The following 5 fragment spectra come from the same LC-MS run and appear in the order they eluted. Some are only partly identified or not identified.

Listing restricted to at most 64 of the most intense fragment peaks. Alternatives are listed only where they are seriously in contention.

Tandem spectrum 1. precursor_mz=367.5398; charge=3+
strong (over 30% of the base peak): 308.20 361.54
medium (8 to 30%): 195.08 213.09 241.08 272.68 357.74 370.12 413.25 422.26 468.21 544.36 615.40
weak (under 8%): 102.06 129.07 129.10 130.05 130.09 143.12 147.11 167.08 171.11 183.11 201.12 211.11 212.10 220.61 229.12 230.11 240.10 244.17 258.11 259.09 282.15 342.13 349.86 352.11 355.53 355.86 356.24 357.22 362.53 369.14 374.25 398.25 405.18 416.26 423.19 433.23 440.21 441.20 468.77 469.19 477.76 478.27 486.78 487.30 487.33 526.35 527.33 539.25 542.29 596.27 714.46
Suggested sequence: QEEVAGIRAK
Match probability: 99%
Fragment annotation:
361.54 precursor-H2O^3
308.20 y6^2
413.25 y8-H2O^2
544.36 y5
272.68 y5^2
357.74 y7^2
241.08 b2-NH3
615.40 y6
422.26 y8^2
468.21 b4-H2O
370.12 b3-NH3
369.14 b3-H2O
201.12 y2-NH3
374.25 y3
477.76 b9^2
487.33 y4
143.12 VA-CO internal
229.12 EV internal
147.11 y1
129.10 y1-H2O
129.07 AG internal
240.10 b2-H2O
433.23 b8-H2O^2
171.11 VA internal
486.78 y9^2
230.11 a2
527.33 y5-NH3
244.17 y4^2
130.09 y1-NH3
211.11 EV-H2O internal
258.11 b2
259.09 EE internal
596.27 b6-H2O
102.06 immonium E
357.22 y3-NH3
356.24 y3-H2O
398.25 AGIR internal
469.19 b4-NH3
539.25 b5-H2O
714.46 y7

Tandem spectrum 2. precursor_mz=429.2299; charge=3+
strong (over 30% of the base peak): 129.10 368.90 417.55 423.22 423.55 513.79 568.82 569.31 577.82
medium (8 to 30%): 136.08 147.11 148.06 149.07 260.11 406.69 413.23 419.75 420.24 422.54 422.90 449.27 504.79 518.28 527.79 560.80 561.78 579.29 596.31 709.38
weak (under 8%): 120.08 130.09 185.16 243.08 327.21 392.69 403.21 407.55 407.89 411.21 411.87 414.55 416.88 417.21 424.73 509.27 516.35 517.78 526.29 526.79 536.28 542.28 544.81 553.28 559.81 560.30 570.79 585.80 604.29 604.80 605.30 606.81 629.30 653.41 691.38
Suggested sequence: MQEMLHKIQK
Match probability: 99%
Fragment annotation:
513.79 y8^2
577.82 y9^2
569.31 y9-NH3^2
423.55 precursor-NH3^3
423.22 precursor-H2O^3
568.82 y9-H2O^2
129.10 y1-H2O
504.79 y8-H2O^2
260.11 b2
147.11 y1
449.27 y7^2
243.08 b2-NH3
516.35 y4
327.21 y5^2
130.09 y1-NH3
653.41 y5

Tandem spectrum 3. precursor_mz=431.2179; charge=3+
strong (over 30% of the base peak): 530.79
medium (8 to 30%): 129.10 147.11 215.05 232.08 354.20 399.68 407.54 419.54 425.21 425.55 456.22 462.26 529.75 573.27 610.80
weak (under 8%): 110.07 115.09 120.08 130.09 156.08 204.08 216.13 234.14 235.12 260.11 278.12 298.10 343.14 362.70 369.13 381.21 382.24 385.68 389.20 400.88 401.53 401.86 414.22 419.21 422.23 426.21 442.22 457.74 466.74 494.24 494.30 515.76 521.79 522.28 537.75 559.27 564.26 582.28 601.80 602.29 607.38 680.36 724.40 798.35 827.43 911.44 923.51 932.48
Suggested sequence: AC[Carbamidomethyl]HC[Carbamidomethyl]RIIFSK
Match probability: 99%
Fragment annotation:
530.79 y8^2
407.54 y9^3
610.80 y9^2
462.26 y7^2
456.22 b7^2
399.68 b6^2
129.10 y1-H2O
232.08 b2
529.75 b8^2
354.20 y8^3
425.55 precursor-NH3^3
573.27 b9^2
147.11 y1
425.21 precursor-H2O^3
204.08 a2
130.09 y1-NH3
110.07 immonium H
343.14 b5^2
381.21 y3
234.14 y2
521.79 y8-H2O^2
564.26 b9-H2O^2
522.28 y8-NH3^2
369.13 b3
494.30 y4
120.08 immonium F
602.29 y9-NH3^2
382.24 y6^2
216.13 y2-H2O
911.44 b7
798.35 b6
923.51 y7
298.10 C[Carbamidomethyl]H internal
607.38 y5
601.80 y9-H2O^2

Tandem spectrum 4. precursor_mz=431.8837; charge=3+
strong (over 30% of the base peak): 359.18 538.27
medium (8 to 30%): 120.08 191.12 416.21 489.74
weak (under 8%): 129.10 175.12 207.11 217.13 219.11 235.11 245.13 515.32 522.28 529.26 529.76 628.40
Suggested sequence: AFPFYSSYRR
Match probability: 90%
Fragment annotation:
538.27 y8^2
359.18 y8^3
191.12 a2
489.74 y7^2
120.08 immonium F
416.21 y6^2
219.11 b2
217.13 FP-CO internal
529.76 y8-NH3^2
245.13 FP internal
529.26 y8-H2O^2
175.12 y1

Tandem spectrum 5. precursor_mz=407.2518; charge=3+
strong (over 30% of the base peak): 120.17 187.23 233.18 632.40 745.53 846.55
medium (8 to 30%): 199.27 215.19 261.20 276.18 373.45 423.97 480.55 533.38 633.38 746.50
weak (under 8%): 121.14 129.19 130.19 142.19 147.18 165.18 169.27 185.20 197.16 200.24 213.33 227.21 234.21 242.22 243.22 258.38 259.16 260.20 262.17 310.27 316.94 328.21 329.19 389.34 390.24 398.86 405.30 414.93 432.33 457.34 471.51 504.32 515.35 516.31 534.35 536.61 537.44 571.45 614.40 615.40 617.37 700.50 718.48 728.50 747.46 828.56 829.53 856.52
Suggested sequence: FLITIVTREK
Match probability: 60%
Fragment annotation: no assignments

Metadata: Tandem mass spectra were obtained by HCD. Origin: chemical peptide synthesis.